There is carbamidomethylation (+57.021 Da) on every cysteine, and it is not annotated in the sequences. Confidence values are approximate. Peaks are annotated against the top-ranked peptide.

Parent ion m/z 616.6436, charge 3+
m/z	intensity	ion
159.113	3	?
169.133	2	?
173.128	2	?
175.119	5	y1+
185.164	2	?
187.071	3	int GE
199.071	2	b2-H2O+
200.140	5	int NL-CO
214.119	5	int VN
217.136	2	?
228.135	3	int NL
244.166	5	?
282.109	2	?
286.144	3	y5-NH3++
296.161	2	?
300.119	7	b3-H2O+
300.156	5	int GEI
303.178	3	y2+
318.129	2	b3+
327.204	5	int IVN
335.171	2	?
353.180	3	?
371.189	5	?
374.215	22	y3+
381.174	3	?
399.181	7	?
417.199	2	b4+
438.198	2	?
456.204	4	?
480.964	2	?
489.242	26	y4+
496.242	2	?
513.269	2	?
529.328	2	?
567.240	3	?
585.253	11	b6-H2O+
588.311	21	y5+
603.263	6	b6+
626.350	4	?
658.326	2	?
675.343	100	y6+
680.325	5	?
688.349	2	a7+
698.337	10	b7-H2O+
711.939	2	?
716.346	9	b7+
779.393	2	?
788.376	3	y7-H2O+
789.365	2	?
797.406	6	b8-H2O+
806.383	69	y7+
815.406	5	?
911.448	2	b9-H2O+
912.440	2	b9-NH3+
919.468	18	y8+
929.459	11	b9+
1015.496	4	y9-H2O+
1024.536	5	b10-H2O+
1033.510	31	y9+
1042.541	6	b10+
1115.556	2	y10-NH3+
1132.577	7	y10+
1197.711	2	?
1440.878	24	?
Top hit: ESTVGEIVNLMSVDAQR (prob. 99%)
Modifications: none | Monoisotopic mass: 1846.9095 Da | Precursor mass error: -0.3 ppm | Bond coverage: 13 of 16 | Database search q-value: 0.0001 | Stretches of unproven order: E1-T3, G5-E6

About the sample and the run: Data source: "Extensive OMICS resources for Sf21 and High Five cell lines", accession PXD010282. Species in the dataset: Spodoptera frugiperda and Trichoplusia ni. The digestion used trypsin. These are deconvoluted peaks, so an ion of higher charge, the precursor included, can appear at its 1+ m/z.